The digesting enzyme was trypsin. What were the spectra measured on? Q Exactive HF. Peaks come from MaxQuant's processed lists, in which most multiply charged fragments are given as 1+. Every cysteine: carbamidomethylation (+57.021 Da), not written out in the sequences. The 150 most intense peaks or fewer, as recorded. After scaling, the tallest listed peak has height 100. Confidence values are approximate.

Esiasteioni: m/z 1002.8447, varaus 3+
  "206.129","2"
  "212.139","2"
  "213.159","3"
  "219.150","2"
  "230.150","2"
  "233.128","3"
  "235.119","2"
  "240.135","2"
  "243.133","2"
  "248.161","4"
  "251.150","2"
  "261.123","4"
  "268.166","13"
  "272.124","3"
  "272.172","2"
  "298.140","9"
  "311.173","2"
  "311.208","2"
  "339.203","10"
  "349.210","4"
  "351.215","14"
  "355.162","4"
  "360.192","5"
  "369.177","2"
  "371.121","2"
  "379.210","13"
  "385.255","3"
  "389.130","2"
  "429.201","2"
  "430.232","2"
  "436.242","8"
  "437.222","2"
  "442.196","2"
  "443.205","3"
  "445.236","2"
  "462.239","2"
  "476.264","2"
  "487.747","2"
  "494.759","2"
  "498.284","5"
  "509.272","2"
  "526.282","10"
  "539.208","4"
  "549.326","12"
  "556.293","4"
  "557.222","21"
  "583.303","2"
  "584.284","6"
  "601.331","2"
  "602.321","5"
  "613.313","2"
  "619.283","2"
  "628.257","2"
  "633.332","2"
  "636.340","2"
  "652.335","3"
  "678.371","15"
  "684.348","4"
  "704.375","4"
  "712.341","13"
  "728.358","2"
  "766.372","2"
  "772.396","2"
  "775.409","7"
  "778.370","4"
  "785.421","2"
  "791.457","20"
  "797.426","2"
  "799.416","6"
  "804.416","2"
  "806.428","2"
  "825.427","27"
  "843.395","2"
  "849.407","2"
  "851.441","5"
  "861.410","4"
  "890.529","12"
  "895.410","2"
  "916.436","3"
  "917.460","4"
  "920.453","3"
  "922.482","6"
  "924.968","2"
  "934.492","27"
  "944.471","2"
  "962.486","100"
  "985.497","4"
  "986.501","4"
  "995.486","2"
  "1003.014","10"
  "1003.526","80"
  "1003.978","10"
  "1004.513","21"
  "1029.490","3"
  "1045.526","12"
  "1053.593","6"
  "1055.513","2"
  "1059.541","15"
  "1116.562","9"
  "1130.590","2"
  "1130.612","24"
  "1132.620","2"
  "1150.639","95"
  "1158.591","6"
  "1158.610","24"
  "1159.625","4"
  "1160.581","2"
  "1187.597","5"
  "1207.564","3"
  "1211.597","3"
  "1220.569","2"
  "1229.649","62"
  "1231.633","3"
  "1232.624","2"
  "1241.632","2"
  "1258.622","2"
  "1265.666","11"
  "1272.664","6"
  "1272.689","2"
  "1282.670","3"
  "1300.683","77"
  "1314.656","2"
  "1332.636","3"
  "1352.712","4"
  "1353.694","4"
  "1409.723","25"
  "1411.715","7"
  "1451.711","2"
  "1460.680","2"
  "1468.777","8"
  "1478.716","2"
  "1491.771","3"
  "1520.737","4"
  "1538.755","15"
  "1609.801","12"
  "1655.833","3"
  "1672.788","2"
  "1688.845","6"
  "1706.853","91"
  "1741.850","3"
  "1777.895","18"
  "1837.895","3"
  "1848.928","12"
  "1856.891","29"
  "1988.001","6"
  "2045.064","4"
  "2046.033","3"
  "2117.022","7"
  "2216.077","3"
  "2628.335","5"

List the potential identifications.
LAGHFGELHPVAAPAEGSDPYVLELSTTK (99%)

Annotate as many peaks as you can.
248.161 is y2 | 349.210 is y3 | 436.242 is y4 | 549.326 is y5 | 678.371 is y6 | 791.457 is y7 | 890.529 is y8 | 1053.593 is y9 | 1150.639 is y10 | 1265.666 is y11 | 633.332 is y11++ | 1352.712 is y12 | 1409.723 is y13 | 1538.755 is y14 | 1609.801 is y15 | 1706.853 is y16 | 1777.895 is y17 | 1848.928 is y18 | 924.968 is y18++ | 2045.064 is y20 | 2628.335 is y25 | 1314.656 is y25++ | 1411.715 is y27++ | 379.210 is b4 | 526.282 is b5 | 583.303 is b6 | 712.341 is b7 | 825.427 is b8 | 962.486 is b9 | 1059.541 is b10 | 1158.610 is b11 | 1229.649 is b12 | 1300.683 is b13 | 1468.777 is b15 | 799.416 is b16++ | 1856.891 is b19 | 2117.022 is b21 | 2216.077 is b22 | 230.150 is y2-H2O | 1132.620 is y10-H2O | 1688.845 is y16-H2O | 944.471 is b9-H2O | 1282.670 is b13-H2O | 351.215 is a4 | 498.284 is a5 | 684.348 is a7 | 934.492 is a9 | 1130.612 is a11 | 1272.689 is a13 | 213.159 is int VL | 233.128 is int PY-CO | 235.119 is int HP | 240.135 is int AAP | 243.133 is int EL | 251.150 is int LH | 261.123 is int PY | 268.166 is int PVA | 298.140 is int PAE | 311.173 is int AAPA | 339.203 is int PVAA | 355.162 is int PAEG | 360.192 is int PYV | 369.177 is int APAE | 389.130 is int EGSD | 442.196 is int PAEGS | 557.222 is int PAEGSD | 602.321 is int PYVLE

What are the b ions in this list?
b4, b5, b6, b7, b8, b9, b10, b11, b12, b13, b15, b16, b19, b21 and b22.

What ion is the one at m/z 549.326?
The signal at m/z 549.326 is annotated y5: the last 5 residues (LSTTK), charge 1+.